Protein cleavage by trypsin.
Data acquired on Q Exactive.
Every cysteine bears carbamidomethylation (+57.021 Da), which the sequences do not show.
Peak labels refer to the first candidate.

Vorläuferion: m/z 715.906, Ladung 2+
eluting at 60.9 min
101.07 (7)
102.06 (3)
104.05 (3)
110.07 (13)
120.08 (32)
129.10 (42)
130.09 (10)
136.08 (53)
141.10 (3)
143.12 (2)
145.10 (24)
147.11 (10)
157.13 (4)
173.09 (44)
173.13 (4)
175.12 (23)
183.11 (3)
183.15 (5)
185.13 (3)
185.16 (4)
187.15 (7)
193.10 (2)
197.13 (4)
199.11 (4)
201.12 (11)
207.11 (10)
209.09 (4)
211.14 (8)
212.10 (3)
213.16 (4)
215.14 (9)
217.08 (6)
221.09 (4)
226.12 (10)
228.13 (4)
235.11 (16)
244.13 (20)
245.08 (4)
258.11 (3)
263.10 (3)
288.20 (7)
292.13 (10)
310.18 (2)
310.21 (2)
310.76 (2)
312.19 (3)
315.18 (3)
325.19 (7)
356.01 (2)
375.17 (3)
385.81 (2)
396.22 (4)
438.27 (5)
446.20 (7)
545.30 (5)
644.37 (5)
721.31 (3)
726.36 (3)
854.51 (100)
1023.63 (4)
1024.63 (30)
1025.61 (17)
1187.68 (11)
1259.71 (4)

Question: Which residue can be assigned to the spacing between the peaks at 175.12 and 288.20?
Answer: The two peaks differ by 113.08; this matches leucine or isoleucine (L/I), residue mass 113.08.

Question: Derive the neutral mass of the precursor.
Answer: Computed: 1429.797 Da. Method: (m/z − 1.00728) × 2.

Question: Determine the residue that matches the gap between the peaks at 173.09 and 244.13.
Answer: The difference is 71.04, which corresponds to alanine (A), residue mass 71.04.

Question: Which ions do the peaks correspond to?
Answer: 175.12 is y1 +R, 288.20 is y2 +L, 545.30 is y4 +QE, 644.37 is y5 +V, 854.51 is y7 +PL, 1024.63 is y9 +GL, 1187.68 is y10 +Y, 173.09 is b2 +TA, 244.13 is b3 +A, 226.12 is b3-H2O, 446.20 is b5-H2O, 145.10 is a2, 183.15 is internal-LP-CO, 185.16 is internal-LV-CO, 193.10 is internal-YG-CO, 207.11 is internal-AY-CO, 211.14 is internal-LP, 213.16 is internal-LV, 221.09 is internal-YG, 228.13 is internal-VQ, 235.11 is internal-AY, 258.11 is internal-QE, 292.13 is internal-AYG, 310.21 is internal-PLV, 438.27 is internal-PLVQ, 101.07 is imm Q, 102.06 is imm E, 136.08 is imm Y

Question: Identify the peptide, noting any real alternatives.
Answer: TAAYGLPLVQELR
Match probability: 99%
Next best: none in contention

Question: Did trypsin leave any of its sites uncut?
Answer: Zero missed sites.

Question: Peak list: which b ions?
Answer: b2 and b3.

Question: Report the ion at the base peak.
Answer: What appears at m/z 854.51 is y7, namely the last 7 residues (PLVQELR), charge 1+.